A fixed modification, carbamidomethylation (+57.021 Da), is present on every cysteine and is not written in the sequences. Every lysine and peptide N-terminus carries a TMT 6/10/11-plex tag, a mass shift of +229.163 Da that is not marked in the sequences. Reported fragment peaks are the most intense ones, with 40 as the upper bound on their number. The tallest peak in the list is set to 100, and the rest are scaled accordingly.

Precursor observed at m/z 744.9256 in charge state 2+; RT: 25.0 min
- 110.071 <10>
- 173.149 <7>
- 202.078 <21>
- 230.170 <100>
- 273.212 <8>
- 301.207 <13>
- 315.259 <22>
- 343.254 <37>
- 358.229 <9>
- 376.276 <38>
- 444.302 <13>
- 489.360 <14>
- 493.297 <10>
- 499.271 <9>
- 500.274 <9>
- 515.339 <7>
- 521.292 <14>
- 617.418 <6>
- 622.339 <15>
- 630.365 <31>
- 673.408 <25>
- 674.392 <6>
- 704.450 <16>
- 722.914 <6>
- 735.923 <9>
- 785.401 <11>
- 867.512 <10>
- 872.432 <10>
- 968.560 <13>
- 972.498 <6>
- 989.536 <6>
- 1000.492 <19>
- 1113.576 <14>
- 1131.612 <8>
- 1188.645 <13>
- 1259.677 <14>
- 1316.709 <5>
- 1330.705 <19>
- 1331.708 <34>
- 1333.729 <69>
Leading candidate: AGYTYSQIK
Match confidence: 99%
Error: -1.6 ppm | Intensity explained: 49% | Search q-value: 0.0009 | Order not shown by the fragments: none
Fragment ions: 230.170 -> cleaved tag; 273.212 -> a1; 301.207 -> b1; 358.229 -> b2; 376.276 -> y1; 489.360 -> y2; 493.297 -> a3; 521.292 -> b3; 617.418 -> y3; 622.339 -> b4; 704.450 -> y4; 735.923 -> parent-18^2+; 785.401 -> b5; 867.512 -> y5; 872.432 -> b6; 968.560 -> y6; 972.498 -> a7; 1000.492 -> b7; 1113.576 -> b8; 1188.645 -> y8

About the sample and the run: Source species: Chryseobacterium sp. P567. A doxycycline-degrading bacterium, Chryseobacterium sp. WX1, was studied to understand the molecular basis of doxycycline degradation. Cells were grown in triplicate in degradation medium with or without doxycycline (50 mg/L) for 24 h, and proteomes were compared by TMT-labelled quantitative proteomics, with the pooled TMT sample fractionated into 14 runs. Recorded for this sample: strain: WX1; material: cells; time: 24 h; medium: doxycycline degradation medium. Digest: trypsin. Which instrument and fragmentation? Orbitrap Exploris 480 and HCD.